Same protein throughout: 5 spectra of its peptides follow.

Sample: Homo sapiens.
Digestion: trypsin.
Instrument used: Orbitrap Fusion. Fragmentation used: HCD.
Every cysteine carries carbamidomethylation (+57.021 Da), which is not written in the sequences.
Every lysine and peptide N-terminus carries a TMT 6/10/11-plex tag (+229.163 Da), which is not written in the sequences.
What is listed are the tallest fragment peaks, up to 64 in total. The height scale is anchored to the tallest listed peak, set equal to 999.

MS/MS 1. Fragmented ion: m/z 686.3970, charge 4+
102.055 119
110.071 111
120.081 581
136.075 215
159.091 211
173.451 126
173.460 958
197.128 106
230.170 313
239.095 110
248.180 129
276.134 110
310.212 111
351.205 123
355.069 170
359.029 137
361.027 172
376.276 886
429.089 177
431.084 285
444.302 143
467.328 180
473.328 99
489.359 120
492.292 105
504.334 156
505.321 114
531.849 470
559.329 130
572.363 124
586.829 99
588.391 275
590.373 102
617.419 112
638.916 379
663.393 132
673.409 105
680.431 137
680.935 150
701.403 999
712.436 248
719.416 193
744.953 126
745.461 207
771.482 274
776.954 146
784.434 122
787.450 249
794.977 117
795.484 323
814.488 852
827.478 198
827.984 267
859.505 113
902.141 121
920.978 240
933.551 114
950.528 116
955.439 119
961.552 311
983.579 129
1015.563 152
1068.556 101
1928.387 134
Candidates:
- TLQEIFQTEM[Oxidation]TIESIKK: 98%
Assigned peaks:
- 376.276: y1+
- 467.328: y4++
- 531.849: y5++
- 588.391: y6++
- 638.916: y7++
- 712.436: y8++
- 776.954: y9++
- 827.478: y10++
- 444.302: b2+
- 572.363: b3+
- 701.403: b4+
- 814.488: b5+
- 961.552: b6+
- 680.431: y8-CH4SO++
- 744.953: y9-CH4SO++
- 795.484: y10-CH4SO++
- 673.409: a4+
- 276.134: int FQ
- 102.055: imm. E
- 120.081: imm. F
- 230.170: intact tag
- 680.935: y8-CH4SO++ iso1
- 745.461: y9-CH4SO++ iso1
- 827.984: y10++ iso1

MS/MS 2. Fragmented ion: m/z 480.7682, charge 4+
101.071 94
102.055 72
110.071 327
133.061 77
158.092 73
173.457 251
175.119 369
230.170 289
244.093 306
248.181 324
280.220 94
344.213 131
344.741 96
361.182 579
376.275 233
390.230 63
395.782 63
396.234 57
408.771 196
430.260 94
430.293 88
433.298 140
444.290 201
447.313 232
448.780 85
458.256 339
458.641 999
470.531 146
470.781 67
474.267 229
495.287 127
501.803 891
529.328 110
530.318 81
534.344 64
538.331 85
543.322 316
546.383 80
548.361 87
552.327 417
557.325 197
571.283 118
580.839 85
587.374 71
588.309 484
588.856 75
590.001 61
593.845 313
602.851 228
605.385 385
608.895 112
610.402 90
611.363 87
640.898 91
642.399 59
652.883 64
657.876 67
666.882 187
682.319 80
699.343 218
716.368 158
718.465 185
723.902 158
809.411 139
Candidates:
- KTQADTTQNLGER: 99%
Assigned peaks:
- 175.119: y1+
- 361.182: y3+
- 474.267: y4+
- 588.309: y5+
- 716.368: y6+
- 344.741: b2++
- 408.771: b3++
- 444.290: b4++
- 501.803: b5++
- 552.327: b6++
- 602.851: b7++
- 666.882: b8++
- 723.902: b9++
- 158.092: y1-NH3+
- 571.283: y5-NH3+
- 699.343: y6-NH3+
- 543.322: b6-H2O++
- 593.845: b7-H2O++
- 657.876: b8-H2O++
- 101.071: imm. Q
- 102.055: imm. E
- 230.170: intact tag

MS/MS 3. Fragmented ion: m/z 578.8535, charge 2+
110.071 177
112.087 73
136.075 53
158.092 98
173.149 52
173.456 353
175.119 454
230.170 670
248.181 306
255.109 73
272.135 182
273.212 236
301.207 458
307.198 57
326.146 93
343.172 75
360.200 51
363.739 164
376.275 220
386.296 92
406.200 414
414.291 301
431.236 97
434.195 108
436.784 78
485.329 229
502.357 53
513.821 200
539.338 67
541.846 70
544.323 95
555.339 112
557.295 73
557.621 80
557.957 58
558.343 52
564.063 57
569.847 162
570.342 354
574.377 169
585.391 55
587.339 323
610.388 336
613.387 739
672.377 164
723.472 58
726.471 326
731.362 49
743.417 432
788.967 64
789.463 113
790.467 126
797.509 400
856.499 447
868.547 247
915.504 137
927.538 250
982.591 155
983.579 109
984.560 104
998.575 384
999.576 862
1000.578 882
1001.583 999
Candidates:
- AIAQLAANR: 99%
Assigned peaks:
- 175.119: y1+
- 360.200: y3+
- 431.236: y4+
- 544.323: y5+
- 672.377: y6+
- 743.417: y7+
- 856.499: y8+
- 301.207: b1+
- 414.291: b2+
- 485.329: b3+
- 613.387: b4+
- 726.471: b5+
- 797.509: b6+
- 868.547: b7+
- 982.591: b8+
- 158.092: y1-NH3+
- 272.135: y2-NH3+
- 343.172: y3-NH3+
- 273.212: a1+
- 386.296: a2+
- 585.391: a4+
- 569.847: p-H2O++
- 570.342: p-NH3++
- 112.087: imm. R-NH3
- 230.170: intact tag

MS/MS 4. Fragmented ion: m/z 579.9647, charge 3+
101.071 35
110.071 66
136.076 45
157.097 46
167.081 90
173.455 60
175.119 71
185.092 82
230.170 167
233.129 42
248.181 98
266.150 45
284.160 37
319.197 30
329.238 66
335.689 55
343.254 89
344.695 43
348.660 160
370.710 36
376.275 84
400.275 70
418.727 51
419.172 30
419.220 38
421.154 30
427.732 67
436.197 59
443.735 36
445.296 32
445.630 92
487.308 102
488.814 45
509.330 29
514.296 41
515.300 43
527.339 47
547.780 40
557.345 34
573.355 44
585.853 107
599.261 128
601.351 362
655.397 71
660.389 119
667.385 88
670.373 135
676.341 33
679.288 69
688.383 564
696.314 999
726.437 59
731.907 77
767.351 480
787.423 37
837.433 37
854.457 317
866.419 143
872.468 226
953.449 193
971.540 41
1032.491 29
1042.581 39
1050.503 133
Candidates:
- VASNSPSVAPYCTR: 99%
Assigned peaks:
- 175.119: y1+
- 436.197: y3+
- 599.261: y4+
- 696.314: y5+
- 348.660: y5++
- 767.351: y6+
- 866.419: y7+
- 953.449: y8+
- 1050.503: y9+
- 329.238: b1+
- 400.275: b2+
- 487.308: b3+
- 601.351: b4+
- 688.383: b5+
- 872.468: b7+
- 971.540: b8+
- 1042.581: b9+
- 419.172: y3-NH3+
- 679.288: y5-NH3+
- 1032.491: y9-H2O+
- 670.373: b5-H2O+
- 854.457: b7-H2O+
- 573.355: a4+
- 660.389: a5+
- 157.097: int SP-CO
- 167.081: int SP-H2O
- 185.092: int SP
- 266.150: int PSV-H2O
- 284.160: int PSV
- 421.154: int PYC
- 136.076: imm. Y
- 230.170: intact tag

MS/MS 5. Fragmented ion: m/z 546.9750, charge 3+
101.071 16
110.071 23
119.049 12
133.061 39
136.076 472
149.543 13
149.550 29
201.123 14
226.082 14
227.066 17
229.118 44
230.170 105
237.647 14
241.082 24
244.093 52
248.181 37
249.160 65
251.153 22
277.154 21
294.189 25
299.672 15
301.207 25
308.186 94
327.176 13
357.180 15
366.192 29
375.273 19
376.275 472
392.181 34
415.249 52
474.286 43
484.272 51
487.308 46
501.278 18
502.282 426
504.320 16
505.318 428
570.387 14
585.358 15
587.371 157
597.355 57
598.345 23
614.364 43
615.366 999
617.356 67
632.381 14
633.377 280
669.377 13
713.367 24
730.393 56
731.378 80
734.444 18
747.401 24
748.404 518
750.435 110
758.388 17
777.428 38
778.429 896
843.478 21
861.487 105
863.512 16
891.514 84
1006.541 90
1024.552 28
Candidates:
- ANSLYIDQEK: 99%
Assigned peaks:
- 376.275: y1+
- 505.318: y2+
- 633.377: y3+
- 748.404: y4+
- 861.487: y5+
- 1024.552: y6+
- 301.207: b1+
- 415.249: b2+
- 502.282: b3+
- 615.366: b4+
- 778.429: b5+
- 891.514: b6+
- 1006.541: b7+
- 487.308: y2-H2O+
- 308.186: y3-H2O++
- 730.393: y4-H2O+
- 731.378: y4-NH3+
- 366.192: y4-NH3++
- 843.478: y5-H2O+
- 484.272: b3-H2O+
- 597.355: b4-H2O+
- 598.345: b4-NH3+
- 474.286: a3+
- 587.371: a4+
- 750.435: a5+
- 201.123: int SL
- 229.118: int ID
- 244.093: int DQ
- 249.160: int LY-CO
- 277.154: int LY
- 392.181: int YID
- 101.071: imm. Q
- 136.076: imm. Y
- 230.170: intact tag

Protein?
Tektin-3 (TEKT3, Q9BXF9).

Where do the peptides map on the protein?
VASNSPSVAPYCTR (58-71), KTQADTTQNLGER (137-149), AIAQLAANR (240-248), TLQEIFQTEMTIESIKK (368-384), ANSLYIDQEK (463-472).

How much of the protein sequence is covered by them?
63 out of 490 residues (13%).